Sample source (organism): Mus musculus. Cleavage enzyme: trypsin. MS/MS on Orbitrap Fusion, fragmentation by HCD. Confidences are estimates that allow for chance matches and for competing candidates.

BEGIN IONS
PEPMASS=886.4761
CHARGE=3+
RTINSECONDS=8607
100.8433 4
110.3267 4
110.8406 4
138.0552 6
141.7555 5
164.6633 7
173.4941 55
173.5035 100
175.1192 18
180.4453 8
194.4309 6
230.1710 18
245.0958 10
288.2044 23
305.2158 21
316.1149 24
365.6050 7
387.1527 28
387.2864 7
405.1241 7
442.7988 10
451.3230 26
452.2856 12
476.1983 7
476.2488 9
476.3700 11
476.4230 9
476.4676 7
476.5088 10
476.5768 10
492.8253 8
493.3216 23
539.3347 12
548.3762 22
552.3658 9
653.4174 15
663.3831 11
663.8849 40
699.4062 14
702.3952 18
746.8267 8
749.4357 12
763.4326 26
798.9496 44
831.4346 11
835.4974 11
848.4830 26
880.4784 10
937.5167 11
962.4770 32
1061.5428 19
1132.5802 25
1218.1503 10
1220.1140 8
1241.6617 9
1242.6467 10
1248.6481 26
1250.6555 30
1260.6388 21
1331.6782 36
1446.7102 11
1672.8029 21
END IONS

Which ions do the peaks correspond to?
175.12 → y1 +R
288.20 → y2 +I
831.43 → y7
962.48 → y8 +M
1061.54 → y9 +V
1132.58 → y10 +A
1260.64 → y11 +Q
1331.68 → y12 +A
1446.71 → y13 +D
1672.80 → y15 +PE
452.29 → b1 +(+304.21)-F
442.80 → b2(2+) +K(+304.21)
493.32 → b3(2+) +T
663.88 → b6(2+) +PED
699.41 → b7(2+) +A
763.43 → b8(2+) +Q
798.95 → b9(2+) +A
848.48 → b10(2+) +V
880.48 → parent-H2O(3+)
316.11 → internal-EDA
305.22 → intact tag

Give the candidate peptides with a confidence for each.
(+304.21)-FK(+304.21)TPEDAQAVMNAQTEIR - 0.99

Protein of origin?
La-related protein 7 (Larp7, Q05CL8), residues 485 to 502.

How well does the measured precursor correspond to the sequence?
Compared with the calculated m/z (886.4786), the error amounts to -2.8 ppm.